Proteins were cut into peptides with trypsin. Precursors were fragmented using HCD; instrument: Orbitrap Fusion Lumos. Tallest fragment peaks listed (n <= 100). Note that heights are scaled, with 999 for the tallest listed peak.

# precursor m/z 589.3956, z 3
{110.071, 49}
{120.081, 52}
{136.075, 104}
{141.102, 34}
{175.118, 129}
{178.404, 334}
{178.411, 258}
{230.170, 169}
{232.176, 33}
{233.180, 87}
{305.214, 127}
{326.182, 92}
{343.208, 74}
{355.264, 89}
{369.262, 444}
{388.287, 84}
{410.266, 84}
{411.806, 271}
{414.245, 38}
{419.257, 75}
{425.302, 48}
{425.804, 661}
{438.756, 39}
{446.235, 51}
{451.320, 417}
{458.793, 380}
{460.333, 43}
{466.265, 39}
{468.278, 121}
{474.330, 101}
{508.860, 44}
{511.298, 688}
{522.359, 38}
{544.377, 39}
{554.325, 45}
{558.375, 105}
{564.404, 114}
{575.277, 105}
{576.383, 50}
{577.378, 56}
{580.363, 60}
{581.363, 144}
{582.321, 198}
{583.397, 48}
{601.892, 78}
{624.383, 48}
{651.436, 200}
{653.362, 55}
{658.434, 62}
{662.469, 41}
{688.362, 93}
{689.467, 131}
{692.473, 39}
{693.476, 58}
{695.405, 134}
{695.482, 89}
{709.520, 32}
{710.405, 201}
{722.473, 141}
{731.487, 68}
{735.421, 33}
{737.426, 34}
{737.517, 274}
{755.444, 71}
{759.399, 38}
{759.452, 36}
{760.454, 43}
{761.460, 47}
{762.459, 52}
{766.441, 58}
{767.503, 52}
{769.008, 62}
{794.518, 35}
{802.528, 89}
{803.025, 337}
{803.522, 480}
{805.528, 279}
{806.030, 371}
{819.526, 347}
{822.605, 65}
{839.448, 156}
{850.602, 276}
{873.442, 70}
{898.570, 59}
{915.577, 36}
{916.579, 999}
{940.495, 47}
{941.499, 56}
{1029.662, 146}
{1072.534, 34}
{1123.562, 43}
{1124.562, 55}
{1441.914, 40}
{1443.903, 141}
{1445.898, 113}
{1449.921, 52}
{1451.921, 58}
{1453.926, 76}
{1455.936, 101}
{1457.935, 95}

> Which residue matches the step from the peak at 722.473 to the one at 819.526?
Peak-to-peak difference 97.053; matches proline (P), residue mass 97.053.

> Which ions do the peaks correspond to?
305.21: cleaved tag | 369.26: b1 2+ | 410.27: y5 2+ | 425.80: b2 2+ | 451.32: y1 | 458.79: y6 2+ | 466.27: internal-PPASL | 474.33: b3 2+ | 558.38: b5 2+ | 564.40: y2 | 583.40: p-H2O 3+ | 601.89: b6 2+ | 651.44: y3 | 658.43: b7 2+ | 709.52: a1 | 722.47: y4 | 737.52: b1 | 819.53: y5 | 822.61: a2 | 850.60: b2 | 898.57: y6-H2O | 916.58: y6 | 1029.66: y7

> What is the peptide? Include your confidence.
[TMTpro]-K[TMTpro]LPPASLK[TMTpro] 0.99

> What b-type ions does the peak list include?
b1, b2, b3, b5, b6 and b7.

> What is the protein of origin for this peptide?
Inositol hexakisphosphate and diphosphoinositol-pentakisphosphate kinase 1 (PPIP5K1, Q6PFW1), residues 1051 to 1058.

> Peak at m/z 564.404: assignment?
m/z 564.404 represents y2, namely the last 2 residues (LK), charge 1+.

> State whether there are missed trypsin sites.
Yes: after K1 (1 in all).